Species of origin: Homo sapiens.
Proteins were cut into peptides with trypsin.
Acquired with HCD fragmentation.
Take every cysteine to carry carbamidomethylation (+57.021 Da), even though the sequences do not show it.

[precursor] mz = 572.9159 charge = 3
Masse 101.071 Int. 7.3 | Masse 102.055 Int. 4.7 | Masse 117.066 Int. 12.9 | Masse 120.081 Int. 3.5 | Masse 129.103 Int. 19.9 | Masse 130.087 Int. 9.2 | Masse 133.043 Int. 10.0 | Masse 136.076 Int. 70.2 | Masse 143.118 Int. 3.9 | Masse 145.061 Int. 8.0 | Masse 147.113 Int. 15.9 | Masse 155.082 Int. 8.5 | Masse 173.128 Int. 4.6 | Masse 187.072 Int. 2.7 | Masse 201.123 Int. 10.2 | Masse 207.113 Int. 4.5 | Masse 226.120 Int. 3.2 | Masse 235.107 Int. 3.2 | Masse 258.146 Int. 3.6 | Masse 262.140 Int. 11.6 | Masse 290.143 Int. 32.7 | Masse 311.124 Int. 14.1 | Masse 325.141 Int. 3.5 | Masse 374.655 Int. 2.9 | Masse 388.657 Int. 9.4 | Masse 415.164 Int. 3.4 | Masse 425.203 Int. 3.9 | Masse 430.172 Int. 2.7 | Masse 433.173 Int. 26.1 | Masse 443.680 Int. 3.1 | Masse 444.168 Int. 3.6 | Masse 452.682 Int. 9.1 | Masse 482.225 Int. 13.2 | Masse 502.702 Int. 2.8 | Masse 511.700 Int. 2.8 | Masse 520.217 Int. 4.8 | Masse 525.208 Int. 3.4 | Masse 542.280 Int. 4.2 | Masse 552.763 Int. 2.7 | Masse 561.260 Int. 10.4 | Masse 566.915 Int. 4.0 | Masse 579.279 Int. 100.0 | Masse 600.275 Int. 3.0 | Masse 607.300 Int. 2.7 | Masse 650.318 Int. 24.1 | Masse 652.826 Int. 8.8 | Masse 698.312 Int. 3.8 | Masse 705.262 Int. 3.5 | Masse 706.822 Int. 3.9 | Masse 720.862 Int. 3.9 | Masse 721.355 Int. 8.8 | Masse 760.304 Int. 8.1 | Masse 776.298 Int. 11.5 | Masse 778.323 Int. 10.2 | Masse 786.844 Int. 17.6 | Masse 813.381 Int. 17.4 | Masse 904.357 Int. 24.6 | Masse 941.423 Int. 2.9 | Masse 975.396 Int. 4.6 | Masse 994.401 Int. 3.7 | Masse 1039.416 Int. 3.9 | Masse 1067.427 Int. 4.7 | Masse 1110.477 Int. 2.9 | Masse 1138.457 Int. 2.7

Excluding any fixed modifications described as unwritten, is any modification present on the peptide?
Nope.

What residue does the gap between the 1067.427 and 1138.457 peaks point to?
The residue matching the gap of 71.030 is alanine (A), residue mass 71.037.

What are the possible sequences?
GSCERDAQYAPGYDK - confident

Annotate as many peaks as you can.
- imm. Q, 101.071
- imm. E, 102.055
- a2, 117.066
- y1-H2O, 129.103
- y1-NH3, 130.087
- imm. C(cam), 133.043
- imm. Y, 136.076
- b2, 145.061
- y1, 147.113
- int PG, 155.082
- int DA, 187.072
- int YA-CO, 207.113
- int APG, 226.120
- int YA, 235.107
- y2, 262.140
- y5^2, 290.143
- b7^2, 388.657
- y3, 425.203
- int PGYD, 433.173
- b8-H2O^2, 443.680
- b8-NH3^2, 444.168
- b8^2, 452.682
- y4, 482.225
- b9-H2O^2, 525.208
- y5-H2O, 561.260
- precursor-H2O^3, 566.915
- y5, 579.279
- y6, 650.318
- y12-NH3^2, 698.312
- b6, 705.262
- y12^2, 706.822
- b7, 776.298
- y13-NH3^2, 778.323
- y13^2, 786.844
- y7, 813.381
- b8, 904.357
- y8, 941.423
- b9, 1067.427
- y10-NH3, 1110.477
- b10, 1138.457

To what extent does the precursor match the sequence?
With a calculated m/z of 572.9143, the error comes to +2.9 ppm.